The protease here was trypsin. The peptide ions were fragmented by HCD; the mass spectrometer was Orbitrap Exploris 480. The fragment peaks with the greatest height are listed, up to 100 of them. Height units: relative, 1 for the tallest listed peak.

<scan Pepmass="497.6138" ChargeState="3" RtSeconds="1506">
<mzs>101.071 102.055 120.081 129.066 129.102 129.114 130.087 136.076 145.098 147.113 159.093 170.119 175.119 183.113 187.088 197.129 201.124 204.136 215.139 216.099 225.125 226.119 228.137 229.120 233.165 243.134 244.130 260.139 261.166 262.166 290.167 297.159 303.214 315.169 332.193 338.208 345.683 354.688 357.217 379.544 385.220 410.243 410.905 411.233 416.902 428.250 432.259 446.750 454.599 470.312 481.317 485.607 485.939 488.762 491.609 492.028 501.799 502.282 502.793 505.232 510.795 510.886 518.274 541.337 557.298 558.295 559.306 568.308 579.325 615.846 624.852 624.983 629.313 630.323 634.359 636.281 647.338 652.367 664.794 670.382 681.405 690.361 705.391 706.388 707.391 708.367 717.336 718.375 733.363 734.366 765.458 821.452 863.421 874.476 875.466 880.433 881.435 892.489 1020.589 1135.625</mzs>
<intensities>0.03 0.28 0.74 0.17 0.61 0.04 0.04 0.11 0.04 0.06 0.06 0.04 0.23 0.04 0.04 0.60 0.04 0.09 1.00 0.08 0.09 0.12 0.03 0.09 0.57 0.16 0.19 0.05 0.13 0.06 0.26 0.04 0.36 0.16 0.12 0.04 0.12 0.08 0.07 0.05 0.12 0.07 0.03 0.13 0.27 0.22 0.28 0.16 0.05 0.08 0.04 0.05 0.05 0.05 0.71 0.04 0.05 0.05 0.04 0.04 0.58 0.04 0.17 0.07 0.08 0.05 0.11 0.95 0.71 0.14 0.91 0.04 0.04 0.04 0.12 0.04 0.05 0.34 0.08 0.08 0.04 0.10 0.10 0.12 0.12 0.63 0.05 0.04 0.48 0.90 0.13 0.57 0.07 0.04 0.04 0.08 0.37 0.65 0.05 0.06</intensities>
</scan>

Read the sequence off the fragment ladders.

With m/z 497.6138 and charge 3+, the precursor has a neutral mass of 1489.820 Da.

The y series is read from the C-terminus and starts from water plus a proton (19.018):
y1 175.119: +156.101 = R
y2 303.214: +128.095 = K
y3 432.259: +129.045 = E
y4 579.325: +147.066 = F
y5 708.367: +129.042 = E
y6 821.452: +113.085 = L/I
y7 892.489: +71.037 = A
y8 1020.589: +128.100 = K
y9 1135.625: +115.036 = D
The gap from the last y ion to the whole peptide (MH+) is 355.20, which corresponds to a stretch of undetermined residues

With a proton (1.007) as the starting point, the b ladder from the N-terminus reads:
b2 243.134: +242.127 = a mass that would fit E + L/I, or K + N
b? 670.382: +427.248 = a stretch of undetermined residues

Joining the ladders at b 243.134 and y 1135.625: 113.08 = L/I

Combined: [242.127 Da]LDKALEFEKR. These steps give only the mass of each gap. Each L may be isoleucine.

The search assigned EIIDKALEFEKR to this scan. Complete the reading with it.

242.127: EI, 242.127 by calculation
Calculated mass 1489.814 Da; observed 1489.820 Da.

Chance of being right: 0.99
Peak identities: {"175.119": "y1", "303.214": "y2", "432.259": "y3", "579.325": "y4", "290.167": "y4 2+", "708.367": "y5", "354.688": "y5 2+", "821.452": "y6", "411.233": "y6 2+", "892.489": "y7", "446.750": "y7 2+", "1020.589": "y8", "510.795": "y8 2+", "1135.625": "y9", "568.308": "y9 2+", "624.852": "y10 2+", "416.902": "y10 3+", "681.405": "y11 2+", "454.599": "y11 3+", "243.134": "b2", "670.382": "b6", "690.361": "y5-H2O", "345.683": "y5-H2O 2+", "874.476": "y7-H2O", "875.466": "y7-NH3", "501.799": "y8-H2O 2+", "502.282": "y8-NH3 2+", "559.306": "y9-H2O 2+", "615.846": "y10-H2O 2+", "225.125": "b2-H2O", "338.208": "b3-H2O", "652.367": "b6-H2O", "765.458": "b7-H2O", "102.055": "a1", "215.139": "a2", "491.609": "p-H2O 3+", "201.124": "internal-ID-CO", "229.120": "internal-ID", "244.130": "internal-DK", "315.169": "internal-DKA", "357.217": "internal-IDK", "428.250": "internal-IDKA", "120.081": "imm F", "129.114": "imm R"}